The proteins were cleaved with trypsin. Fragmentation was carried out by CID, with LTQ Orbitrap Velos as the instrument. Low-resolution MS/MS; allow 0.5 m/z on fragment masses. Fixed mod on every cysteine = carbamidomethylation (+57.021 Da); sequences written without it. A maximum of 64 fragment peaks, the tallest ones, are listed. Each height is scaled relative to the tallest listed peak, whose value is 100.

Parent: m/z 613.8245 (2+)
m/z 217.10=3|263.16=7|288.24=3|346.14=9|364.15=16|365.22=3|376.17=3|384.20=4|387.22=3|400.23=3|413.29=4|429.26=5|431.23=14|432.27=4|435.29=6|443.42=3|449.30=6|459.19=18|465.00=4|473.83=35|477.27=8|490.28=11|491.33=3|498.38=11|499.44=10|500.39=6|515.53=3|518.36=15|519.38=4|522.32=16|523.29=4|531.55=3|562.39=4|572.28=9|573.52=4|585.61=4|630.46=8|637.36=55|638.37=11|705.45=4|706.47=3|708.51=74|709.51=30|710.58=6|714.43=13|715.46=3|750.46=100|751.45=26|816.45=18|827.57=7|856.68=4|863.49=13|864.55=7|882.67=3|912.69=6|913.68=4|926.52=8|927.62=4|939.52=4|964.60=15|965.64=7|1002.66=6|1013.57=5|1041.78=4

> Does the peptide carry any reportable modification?
Negative.

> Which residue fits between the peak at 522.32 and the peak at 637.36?
The gap amounts to 115.04; the matching residue is aspartate (D) at residue mass 115.03.

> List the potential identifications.
FDTIIDSFIR (99%)

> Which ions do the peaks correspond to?
b2 at 263.16; y2 at 288.24; b3-H2O at 346.14; b3 at 364.15; b3 isotope at 365.22; y3 at 435.29; a4 at 449.30; b4-H2O at 459.19; y8-H2O++ at 473.83; b4 at 477.27; y4 at 522.32; y4 isotope at 523.29; a5 at 562.39; b5-H2O at 572.28; y5 at 637.36; y5 isotope at 638.37; b6 at 705.45; y6 at 750.46; y6 isotope at 751.45; y7 at 863.49; y7 isotope at 864.55; b8 at 939.52; y8 at 964.60; y8 isotope at 965.64

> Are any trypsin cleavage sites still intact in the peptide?
No missed cleavages.

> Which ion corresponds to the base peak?
m/z: 750.46 | Ion: y6 | Description: the last 6 residues (IDSFIR), charge 1+